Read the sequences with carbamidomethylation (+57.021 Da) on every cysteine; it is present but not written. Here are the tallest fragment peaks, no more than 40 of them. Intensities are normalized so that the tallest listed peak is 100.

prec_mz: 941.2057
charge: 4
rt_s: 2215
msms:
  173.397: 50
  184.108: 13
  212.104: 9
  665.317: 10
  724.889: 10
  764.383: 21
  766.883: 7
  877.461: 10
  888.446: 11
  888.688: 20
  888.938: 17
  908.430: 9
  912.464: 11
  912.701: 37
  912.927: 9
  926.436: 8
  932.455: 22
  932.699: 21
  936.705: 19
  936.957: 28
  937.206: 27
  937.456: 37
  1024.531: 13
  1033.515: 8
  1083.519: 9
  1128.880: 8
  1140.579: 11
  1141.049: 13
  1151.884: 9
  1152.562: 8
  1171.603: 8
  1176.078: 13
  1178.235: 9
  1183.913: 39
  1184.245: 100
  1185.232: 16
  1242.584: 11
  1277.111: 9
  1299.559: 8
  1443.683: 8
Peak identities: 665.317 y7, 764.383 y8, 877.461 y9, 1024.531 y10, 1171.603 y11, 1083.519 y21++, 1176.078 y23++, 1277.111 y25++, 1183.913 y35+++, 212.104 b2, 937.456 b9, 932.455 b19-H2O++, 184.108 a2, 936.705 precursor-NH3++++, 936.957 precursor-NH3++++ isotope, 937.206 precursor-NH3++++ 2nd isotope, 1184.245 y35+++ isotope
Best match: NPPAGSYHLGTIAMANTGKPHSN[+0.9840]GSQFFIVSGTSGEK at M+1
Estimated confidence: 0.75
Runners-up: NPPAGSYHLGTIAMAN[+0.9840]TGKPHSNGSQFFIVSGTSGEK at M+1, 0.10

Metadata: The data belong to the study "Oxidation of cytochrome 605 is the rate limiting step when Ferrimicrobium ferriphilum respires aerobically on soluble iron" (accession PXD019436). The specimen is from Ferrimicrobium acidiphilum DSM 19497. Recorded for this sample: run type: fraction series; strain: DSM 19497; material: cells; fraction: basic reverse phase fraction 02. For digestion, trypsin was used. Fragment spectra were generated by HCD and measured on Orbitrap Fusion.